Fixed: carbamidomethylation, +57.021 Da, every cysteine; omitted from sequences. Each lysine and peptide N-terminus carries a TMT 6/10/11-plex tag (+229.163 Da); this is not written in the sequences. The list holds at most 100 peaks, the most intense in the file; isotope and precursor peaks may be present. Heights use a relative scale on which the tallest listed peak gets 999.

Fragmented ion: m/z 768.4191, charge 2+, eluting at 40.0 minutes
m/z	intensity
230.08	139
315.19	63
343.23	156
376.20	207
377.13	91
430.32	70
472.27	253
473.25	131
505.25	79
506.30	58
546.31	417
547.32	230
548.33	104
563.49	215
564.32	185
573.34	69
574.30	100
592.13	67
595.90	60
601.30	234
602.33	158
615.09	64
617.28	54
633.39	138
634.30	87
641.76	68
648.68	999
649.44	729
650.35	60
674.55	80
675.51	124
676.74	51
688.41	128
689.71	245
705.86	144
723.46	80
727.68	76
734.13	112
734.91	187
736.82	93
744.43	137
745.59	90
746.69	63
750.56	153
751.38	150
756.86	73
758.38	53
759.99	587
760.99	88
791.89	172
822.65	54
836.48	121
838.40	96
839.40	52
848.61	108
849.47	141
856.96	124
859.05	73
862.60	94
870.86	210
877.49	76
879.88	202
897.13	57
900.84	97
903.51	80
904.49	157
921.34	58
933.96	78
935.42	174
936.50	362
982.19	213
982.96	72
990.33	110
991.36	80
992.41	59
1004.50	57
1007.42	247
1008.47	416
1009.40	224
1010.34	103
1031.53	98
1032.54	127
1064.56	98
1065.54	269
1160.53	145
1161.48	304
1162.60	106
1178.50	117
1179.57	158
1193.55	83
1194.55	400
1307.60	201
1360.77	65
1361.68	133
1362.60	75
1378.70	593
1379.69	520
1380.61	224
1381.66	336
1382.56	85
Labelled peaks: 376.20 (y1 +K), 505.25 (y2 +E), 633.39 (y3 +Q), 848.61 (y5 +SQ), 935.42 (y6 +S), 1064.56 (y7 +E), 1193.55 (y8 +E), 343.23 (b1 +L), 472.27 (b2 +E), 601.30 (b3 +E), 688.41 (b4 +S), 903.51 (b6 +SQ), 1031.53 (b7 +Q), 1160.53 (b8 +E), 744.43 (y4-17), 315.19 (a1), 573.34 (a3)
Shortlist:
1. LEESSQQEK 90%
Mods: only the fixed ones
Explained intensity: 14%
Bond coverage: 7 of 8
Specificity: one end was not made by the enzyme
Residues the ladder does not order: S5-Q6

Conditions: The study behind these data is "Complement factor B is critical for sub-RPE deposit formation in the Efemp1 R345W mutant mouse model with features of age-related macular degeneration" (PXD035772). This one is from Mus musculus. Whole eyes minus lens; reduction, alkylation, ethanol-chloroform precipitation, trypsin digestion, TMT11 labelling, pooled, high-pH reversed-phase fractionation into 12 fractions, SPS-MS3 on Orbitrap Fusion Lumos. Proteolysis: trypsin. These are CID spectra acquired on Orbitrap Fusion Lumos. Fragment tolerance: 0.5 m/z.